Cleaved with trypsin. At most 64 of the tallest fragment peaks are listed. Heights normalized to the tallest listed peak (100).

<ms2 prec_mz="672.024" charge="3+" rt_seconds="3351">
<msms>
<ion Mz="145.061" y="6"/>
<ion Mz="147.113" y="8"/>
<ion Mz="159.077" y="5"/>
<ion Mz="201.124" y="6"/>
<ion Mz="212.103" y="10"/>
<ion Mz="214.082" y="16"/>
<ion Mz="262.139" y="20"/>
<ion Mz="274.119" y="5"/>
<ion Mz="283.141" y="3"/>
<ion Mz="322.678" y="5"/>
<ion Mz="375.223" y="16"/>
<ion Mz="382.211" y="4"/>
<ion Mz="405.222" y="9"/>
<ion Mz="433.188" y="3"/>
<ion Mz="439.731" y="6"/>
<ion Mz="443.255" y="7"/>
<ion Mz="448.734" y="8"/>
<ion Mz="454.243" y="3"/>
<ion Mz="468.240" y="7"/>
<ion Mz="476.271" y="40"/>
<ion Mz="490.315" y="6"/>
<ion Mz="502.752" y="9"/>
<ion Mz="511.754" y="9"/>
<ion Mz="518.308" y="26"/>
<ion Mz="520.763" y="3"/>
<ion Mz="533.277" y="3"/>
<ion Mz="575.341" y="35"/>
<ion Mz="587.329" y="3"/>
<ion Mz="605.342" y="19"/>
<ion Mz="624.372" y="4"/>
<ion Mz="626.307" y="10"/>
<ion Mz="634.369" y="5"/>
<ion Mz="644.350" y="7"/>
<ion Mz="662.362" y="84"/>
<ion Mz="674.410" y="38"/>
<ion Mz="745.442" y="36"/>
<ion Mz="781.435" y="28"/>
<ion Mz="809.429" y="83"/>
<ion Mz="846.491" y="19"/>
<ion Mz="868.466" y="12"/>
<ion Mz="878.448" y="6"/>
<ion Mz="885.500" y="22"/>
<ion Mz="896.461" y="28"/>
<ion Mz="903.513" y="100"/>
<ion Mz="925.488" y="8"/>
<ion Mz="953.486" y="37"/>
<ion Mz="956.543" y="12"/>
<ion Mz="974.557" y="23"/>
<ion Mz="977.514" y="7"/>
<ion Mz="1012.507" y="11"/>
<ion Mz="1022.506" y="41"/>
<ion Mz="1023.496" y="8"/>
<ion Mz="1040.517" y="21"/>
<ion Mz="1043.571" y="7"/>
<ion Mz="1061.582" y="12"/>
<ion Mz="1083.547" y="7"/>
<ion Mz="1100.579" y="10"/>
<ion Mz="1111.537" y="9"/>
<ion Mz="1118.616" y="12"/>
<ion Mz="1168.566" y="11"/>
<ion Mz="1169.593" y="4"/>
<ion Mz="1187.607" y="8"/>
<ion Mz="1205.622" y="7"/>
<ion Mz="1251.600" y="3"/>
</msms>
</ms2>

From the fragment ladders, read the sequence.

The neutral mass is 2013.050 Da for the 3+ precursor at m/z 672.024.

y ladder, read from the C-terminal end, beginning with water plus a proton (19.018):
y1 147.113: +128.095 = K
y2 262.139: +115.026 = D
y3 375.223: +113.084 = L/I
y4 476.271: +101.048 = T
y5 575.341: +99.070 = V
y6 674.410: +99.069 = V
y7 745.442: +71.032 = A
y8 846.491: +101.049 = T
y9 903.513: +57.022 = G
y10 974.557: +71.044 = A
y11 1061.582: +87.025 = S
y12 1118.616: +57.034 = G
From the last y ion up to MH+: 895.44 = residues not identified by this step

b series from the N-terminal end, starting value H+ (1.007):
b(n) 405.222: +404.215 = residues not identified by this step
b(n) 518.308: +113.086 = L/I
b(n) 605.342: +87.034 = S
b(n) 662.362: +57.020 = G
b(n) 809.429: +147.067 = F
b(n) 896.461: +87.032 = S
b(n) 953.486: +57.025 = G
b(n) 1040.517: +87.031 = S
b(n) 1111.537: +71.020 = A
b(n) 1168.566: +57.029 = G

Combined: [404.215 Da]LSGFSGSAGTAVVTLDK. These steps give only the mass of each gap. I and L are not distinguished.

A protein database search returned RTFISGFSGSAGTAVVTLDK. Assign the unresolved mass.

The gap of 404.215 is RTF, calculated 404.217.
The whole peptide comes to 2013.053 Da, against 2013.050 measured.

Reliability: very strong, 99%
Peaks accounted for: {"y1+": 147.113, "y2+": 262.139, "y3+": 375.223, "y4+": 476.271, "y5+": 575.341, "y6+": 674.410, "y7+": 745.442, "y8+": 846.491, "y9+": 903.513, "y10+": 974.557, "y11+": 1061.582, "y12+": 1118.616, "y13+": 1205.622, "b3+": 405.222, "b4+": 518.308, "b5+": 605.342, "b6+": 662.362, "b7+": 809.429, "b8+": 896.461, "b8++": 448.734, "b9+": 953.486, "b10+": 1040.517, "b10++": 520.763, "b11+": 1111.537, "b12+": 1168.566, "y9-H2O+": 885.500, "y9-H2O++": 443.255, "y10-H2O+": 956.543, "y11-H2O+": 1043.571, "y12-H2O+": 1100.579, "y13-H2O+": 1187.607, "b5-H2O+": 587.329, "b6-H2O+": 644.350, "b6-H2O++": 322.678, "b8-H2O+": 878.448, "b8-H2O++": 439.731, "b9-H2O++": 468.240, "b10-H2O+": 1022.506, "b10-NH3+": 1023.496, "b10-H2O++": 511.754, "b13-H2O+": 1251.600, "b13-H2O++": 626.307, "b18-NH3++": 868.466, "b19-H2O++": 925.488, "a4+": 490.315, "a6+": 634.369, "a7+": 781.435, "int. SG": 145.061, "int. SA": 159.077, "int. IS": 201.124}